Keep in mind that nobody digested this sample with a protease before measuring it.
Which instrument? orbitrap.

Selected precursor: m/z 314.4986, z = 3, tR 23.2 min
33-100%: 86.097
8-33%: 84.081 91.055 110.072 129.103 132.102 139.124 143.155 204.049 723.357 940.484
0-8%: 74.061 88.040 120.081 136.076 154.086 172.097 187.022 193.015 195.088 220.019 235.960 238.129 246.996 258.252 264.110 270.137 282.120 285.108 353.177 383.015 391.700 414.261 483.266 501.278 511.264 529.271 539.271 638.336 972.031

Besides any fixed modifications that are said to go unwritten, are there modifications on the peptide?
Modifications to report: none.

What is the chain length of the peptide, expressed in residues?
9 residues in total.

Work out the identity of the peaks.
132.102 → y1
282.120 → b3
539.271 → b5
270.137 → b5++
723.357 → b7
264.110 → b3-H2O
353.177 → b7-H2O++
195.088 → int(GH)
74.061 → imm(T)
86.097 → imm(L/I)
110.072 → imm(H)

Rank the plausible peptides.
1) SGHTRPSSL | 95%